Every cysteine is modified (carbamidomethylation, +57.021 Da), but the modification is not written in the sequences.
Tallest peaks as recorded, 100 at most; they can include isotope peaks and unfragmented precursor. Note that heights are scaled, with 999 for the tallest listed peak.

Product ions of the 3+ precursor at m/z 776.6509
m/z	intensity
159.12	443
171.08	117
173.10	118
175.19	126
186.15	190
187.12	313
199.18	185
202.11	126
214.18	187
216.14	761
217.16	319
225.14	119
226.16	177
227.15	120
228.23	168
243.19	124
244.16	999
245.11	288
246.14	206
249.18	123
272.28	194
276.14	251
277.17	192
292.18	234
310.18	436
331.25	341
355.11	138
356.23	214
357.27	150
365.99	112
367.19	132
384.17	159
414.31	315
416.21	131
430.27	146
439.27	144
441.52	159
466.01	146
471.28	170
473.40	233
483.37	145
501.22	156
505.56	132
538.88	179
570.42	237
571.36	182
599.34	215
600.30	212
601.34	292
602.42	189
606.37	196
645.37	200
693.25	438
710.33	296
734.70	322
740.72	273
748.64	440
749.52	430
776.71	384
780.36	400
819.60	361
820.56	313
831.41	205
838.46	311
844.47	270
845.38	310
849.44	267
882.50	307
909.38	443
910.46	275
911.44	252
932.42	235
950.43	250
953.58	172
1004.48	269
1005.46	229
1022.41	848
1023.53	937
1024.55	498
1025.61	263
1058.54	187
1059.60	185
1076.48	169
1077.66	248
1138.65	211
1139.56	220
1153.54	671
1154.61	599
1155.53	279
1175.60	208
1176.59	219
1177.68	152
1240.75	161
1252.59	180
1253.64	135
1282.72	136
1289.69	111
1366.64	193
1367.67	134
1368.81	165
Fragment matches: y2 +CM at 310.18, y5 +HMD at 693.25, y6 +S at 780.36, y7 +E at 909.38, y8 +L at 1022.41, y9 +M at 1153.54, y10 +V at 1252.59, y11 +N at 1366.64, y12++ +L at 740.72, b2 +GW at 244.16, b3 +S at 331.25, b8 at 849.44, b10 +LN at 1076.48, b10++ at 538.88, b11 +V at 1175.60, b13++ +ML at 710.33, y2-H2O at 292.18, y8-H2O at 1004.48, b2-H2O at 226.16, b4-H2O at 414.31, b8-H2O at 831.41, b10-H2O at 1058.54, a2 at 216.14, imm(W) at 159.12, y7 13C at 910.46, y9 13C at 1154.61, y10 13C at 1253.64, y11 13C at 1367.67
Best match: GWSTSENSLNVMLESHMDCM
Reliability: 0.99
Formula: C94H146N26O35S4
Error: -0.8 ppm
Bonds covered: 11 of 19
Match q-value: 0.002
Protein: Histone chaperone ASF1A (ASF1A, Q9Y294)
Location: 185-204
Protein's organism: Homo sapiens
Order not shown by the fragments: G1-W2, T4-S8, H16-D18, C19-M20

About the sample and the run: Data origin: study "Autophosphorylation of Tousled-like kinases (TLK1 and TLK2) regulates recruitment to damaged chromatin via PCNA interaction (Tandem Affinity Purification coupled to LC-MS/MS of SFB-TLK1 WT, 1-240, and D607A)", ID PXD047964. The specimen is from Homo sapiens. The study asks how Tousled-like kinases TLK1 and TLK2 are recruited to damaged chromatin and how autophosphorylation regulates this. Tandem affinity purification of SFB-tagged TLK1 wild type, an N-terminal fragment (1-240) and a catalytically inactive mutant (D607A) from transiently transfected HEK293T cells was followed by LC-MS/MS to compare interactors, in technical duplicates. Experimental condition: strain: HEK293T; material: cells; treatment: tandem affinity purification with SFB-TLK1 bait; extract: streptavidin and S-protein affinity purified complexes. Peptides were generated by digestion with trypsin. These spectra were measured on Orbitrap Fusion Lumos. Fragment m/z values are accurate only to about 0.5.